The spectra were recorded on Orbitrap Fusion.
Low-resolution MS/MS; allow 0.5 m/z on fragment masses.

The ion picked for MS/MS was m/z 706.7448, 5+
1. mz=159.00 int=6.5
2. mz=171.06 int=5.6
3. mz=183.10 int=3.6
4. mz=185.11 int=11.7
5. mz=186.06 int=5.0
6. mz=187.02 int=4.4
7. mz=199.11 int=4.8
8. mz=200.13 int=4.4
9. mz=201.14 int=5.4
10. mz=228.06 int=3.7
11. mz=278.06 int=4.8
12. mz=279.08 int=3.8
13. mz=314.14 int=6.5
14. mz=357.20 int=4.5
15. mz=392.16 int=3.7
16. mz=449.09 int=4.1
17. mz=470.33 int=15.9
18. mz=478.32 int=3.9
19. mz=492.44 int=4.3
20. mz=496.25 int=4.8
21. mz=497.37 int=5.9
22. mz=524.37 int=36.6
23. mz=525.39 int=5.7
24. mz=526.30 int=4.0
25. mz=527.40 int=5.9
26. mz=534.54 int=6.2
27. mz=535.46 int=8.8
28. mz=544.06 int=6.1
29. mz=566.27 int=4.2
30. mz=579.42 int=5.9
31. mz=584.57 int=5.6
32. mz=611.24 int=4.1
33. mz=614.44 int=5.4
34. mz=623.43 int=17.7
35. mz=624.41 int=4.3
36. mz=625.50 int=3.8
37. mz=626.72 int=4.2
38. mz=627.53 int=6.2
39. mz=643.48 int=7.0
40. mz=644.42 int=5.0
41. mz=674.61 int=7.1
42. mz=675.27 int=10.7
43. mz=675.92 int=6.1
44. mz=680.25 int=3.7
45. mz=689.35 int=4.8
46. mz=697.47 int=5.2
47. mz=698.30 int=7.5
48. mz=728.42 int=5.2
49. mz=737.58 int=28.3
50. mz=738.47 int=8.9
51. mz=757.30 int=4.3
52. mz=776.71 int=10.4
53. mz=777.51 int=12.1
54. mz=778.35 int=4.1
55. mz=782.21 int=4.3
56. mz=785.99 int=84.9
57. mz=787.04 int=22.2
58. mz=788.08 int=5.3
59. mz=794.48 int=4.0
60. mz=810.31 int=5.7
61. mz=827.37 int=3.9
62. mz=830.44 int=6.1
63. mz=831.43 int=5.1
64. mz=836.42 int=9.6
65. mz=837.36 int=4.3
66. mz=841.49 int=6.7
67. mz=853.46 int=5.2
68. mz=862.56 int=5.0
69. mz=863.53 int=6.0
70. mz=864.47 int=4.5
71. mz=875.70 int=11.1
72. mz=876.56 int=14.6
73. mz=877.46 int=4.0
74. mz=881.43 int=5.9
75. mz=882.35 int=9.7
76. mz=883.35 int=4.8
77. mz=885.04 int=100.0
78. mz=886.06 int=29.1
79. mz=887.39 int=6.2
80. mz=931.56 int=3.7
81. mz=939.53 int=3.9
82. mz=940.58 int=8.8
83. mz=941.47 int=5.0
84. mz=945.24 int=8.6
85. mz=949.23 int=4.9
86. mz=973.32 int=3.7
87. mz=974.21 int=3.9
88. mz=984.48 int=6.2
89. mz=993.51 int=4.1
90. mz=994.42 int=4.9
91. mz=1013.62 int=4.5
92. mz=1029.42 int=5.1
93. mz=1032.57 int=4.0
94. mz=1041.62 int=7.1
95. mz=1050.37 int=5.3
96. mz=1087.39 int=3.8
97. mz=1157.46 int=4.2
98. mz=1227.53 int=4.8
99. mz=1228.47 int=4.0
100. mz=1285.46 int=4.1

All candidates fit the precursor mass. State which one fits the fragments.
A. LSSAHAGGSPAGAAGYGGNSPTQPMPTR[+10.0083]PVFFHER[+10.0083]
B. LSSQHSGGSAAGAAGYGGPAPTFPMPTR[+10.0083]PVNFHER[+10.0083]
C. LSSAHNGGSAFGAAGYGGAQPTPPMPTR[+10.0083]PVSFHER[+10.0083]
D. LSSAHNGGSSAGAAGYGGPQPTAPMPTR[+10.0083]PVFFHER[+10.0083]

Candidate C.

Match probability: 99%
Peaks accounted for: y(1) +R[+10.0083] at 185.11 | y(2) +E at 314.14 | y(8)++ at 524.37 | y(10)++ +PT at 623.43 | y(12)++ +PM at 737.58 | y(14)++ +TP at 836.42 | y(15)++ +P at 885.04 | y(19)++ at 1041.62 | b(2) +LS at 201.14 | b(5) +SAH at 496.25 | b(10) at 882.35 | b(13) +FGA at 1157.46 | b(15) +AG at 1285.46 | y(13)++ or y(22)-H2O+++ at 785.99 | b(10) isotope at 883.35